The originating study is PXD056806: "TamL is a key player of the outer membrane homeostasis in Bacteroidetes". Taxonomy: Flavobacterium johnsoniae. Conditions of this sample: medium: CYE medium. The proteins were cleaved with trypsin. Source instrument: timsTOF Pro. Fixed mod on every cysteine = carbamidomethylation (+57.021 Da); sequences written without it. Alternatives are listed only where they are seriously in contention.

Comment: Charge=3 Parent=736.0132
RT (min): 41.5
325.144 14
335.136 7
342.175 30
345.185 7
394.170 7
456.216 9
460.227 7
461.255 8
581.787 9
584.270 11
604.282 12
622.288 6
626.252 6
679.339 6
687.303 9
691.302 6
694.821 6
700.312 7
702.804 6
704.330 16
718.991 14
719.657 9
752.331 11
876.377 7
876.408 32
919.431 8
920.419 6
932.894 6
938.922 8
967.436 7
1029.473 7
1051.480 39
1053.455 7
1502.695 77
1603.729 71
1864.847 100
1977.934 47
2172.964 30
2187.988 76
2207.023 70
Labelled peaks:
ion	m/z
y3	461.255
y8	919.431
y10++	581.787
y13	1502.695
y14	1603.729
y16	1864.847
y16+++	622.288
y17	1977.934
b3	342.175
b4	456.216
b6	704.330
y12-NH3++	694.821
b6-NH3	687.303
PENDK internal	584.270
Leading candidate: NNLNFTPENDKGANTDWQK
Confidence: good, 90%
Modified residues: none
Chemical formula: C94H140N28O34
Theoretical neutral mass: 2205.0087 Da
Error: +4.1 ppm
Cleavages seen: 8 of 18
Protein: SusC-like TonB-dependent receptor (Fjoh_3127, A5FF77)
Taxon: Flavobacterium johnsoniae